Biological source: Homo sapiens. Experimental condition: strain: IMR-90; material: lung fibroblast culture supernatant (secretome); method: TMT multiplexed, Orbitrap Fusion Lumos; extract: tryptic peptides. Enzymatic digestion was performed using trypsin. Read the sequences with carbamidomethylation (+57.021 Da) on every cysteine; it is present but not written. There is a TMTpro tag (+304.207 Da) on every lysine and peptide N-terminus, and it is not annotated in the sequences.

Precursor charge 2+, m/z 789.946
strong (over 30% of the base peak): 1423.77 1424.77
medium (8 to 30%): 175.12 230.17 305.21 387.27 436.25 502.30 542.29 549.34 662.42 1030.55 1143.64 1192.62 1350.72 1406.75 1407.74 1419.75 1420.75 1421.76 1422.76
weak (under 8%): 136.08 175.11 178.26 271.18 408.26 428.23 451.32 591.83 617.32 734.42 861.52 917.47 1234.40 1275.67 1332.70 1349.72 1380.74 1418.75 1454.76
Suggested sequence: MLLQATDDVLR
Posterior probability: 99%
PTMs: only the fixed ones | Elemental formula: C62[13C]7H120N16[15N]2O21S | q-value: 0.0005 | Organism: Homo sapiens | Precursor neutral mass: 1577.877 Da | Stretches of unproven order: Q4-A5, V9-L10
Annotation:
y3	387.27
y4	502.30
y1	175.12
b1	436.25
b2	549.34
b3	662.42
y9	1030.55
intact tag	305.21
y10	1143.64
b8	1192.62
a1	408.26
y5	617.32
b5	861.52
y8	917.47
y2-NH3	271.18